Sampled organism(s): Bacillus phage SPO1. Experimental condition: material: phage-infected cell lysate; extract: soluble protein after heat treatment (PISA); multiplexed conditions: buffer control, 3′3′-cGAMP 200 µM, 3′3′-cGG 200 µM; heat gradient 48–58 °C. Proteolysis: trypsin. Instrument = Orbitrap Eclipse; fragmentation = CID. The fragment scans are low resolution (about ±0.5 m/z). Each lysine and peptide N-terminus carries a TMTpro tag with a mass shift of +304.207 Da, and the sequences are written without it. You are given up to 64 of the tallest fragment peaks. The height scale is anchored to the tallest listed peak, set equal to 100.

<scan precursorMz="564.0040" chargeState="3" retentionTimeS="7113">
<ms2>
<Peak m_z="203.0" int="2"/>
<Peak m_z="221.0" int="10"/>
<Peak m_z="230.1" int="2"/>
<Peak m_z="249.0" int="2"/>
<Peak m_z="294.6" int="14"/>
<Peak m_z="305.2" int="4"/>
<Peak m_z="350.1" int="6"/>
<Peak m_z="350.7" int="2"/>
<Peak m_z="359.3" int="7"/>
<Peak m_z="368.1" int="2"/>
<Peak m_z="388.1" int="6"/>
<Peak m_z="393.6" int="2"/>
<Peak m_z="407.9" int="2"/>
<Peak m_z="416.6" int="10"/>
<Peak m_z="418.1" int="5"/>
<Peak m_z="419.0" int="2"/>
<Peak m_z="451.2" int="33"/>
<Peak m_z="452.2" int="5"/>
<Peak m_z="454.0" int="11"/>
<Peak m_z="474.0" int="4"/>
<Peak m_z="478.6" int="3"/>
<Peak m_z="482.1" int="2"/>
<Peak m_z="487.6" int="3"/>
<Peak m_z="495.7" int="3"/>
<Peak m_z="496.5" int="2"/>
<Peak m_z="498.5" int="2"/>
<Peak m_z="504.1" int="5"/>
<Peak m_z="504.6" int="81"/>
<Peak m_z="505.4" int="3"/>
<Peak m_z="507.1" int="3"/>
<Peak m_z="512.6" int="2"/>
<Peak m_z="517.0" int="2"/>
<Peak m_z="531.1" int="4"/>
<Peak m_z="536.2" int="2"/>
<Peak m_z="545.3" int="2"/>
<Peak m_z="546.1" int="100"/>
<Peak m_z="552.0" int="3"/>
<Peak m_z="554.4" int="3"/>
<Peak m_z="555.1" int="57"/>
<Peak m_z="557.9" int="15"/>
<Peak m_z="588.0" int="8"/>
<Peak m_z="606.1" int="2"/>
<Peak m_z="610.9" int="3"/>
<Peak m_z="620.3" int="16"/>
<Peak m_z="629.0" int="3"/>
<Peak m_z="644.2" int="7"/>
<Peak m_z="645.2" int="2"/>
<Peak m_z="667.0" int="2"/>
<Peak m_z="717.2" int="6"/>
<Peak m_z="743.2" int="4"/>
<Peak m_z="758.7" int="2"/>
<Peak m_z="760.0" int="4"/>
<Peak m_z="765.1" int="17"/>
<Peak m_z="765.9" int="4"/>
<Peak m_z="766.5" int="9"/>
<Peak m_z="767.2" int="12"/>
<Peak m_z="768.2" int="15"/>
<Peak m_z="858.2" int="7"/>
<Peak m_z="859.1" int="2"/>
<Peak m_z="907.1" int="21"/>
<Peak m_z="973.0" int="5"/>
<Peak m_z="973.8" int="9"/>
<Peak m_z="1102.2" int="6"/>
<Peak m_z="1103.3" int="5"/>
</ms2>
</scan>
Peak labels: 451.2 = y1 +K, 588.0 = y2 +H, 294.6 = y2++, 717.2 = y3 +E, 416.6 = y4++ +D, 474.0 = y5++ +D, 418.1 = b1 +L, 531.1 = b2 +L, 644.2 = b3 +L, 743.2 = b4 +V, 858.2 = b5 +D, 1102.2 = b7 +DE, 620.3 = b8++ +H, 557.9 = p-H2O+++, 419.0 = b1 isotope, 452.2 = y1 isotope, 645.2 = b3 isotope, 859.1 = b5 isotope, 1103.3 = b7 isotope
Ranked matches: {"LLLVDDEHK": 0.99}
Modifications: only the fixed ones
Theoretical neutral mass: 1688.9958 Da
Precursor mass error: -3.3 ppm
Cleavages seen: 8 of 8
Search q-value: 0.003
Precursor neutral mass: 1688.990 Da
Order not fixed by the main ion series: none